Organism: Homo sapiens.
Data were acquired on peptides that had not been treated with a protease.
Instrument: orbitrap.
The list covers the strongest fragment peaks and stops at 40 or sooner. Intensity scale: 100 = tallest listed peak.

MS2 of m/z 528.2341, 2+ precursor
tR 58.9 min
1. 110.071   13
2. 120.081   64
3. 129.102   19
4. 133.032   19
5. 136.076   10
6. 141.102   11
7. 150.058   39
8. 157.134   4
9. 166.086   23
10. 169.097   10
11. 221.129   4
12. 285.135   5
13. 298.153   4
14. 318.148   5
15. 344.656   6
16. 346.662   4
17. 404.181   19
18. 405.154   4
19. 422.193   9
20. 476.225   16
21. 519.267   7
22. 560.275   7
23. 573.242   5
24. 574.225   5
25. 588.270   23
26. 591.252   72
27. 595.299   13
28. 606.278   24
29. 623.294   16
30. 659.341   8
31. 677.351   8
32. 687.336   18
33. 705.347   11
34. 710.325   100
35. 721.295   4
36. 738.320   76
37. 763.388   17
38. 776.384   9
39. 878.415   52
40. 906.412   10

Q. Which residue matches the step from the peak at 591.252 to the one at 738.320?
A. Peak-to-peak difference 147.068; matches phenylalanine (F), residue mass 147.068.

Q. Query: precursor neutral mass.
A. Take the m/z, subtract 1.00728, multiply what remains by 2, and you get 1054.454 Da.

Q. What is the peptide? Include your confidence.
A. DGFRDFPAM
Chance of being right: 0.99

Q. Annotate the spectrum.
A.
150.058 → y1
318.148 → y3
476.225 → b4
591.252 → b5
738.320 → b6
906.412 → b8
573.242 → b5-H2O
574.225 → b5-NH3
721.295 → b6-NH3
710.325 → a6
878.415 → a8
120.081 → imm. F

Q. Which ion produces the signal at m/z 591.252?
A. The peak at m/z 591.252 is assigned to b5, which represents the first 5 residues (DGFRD), charge 1+.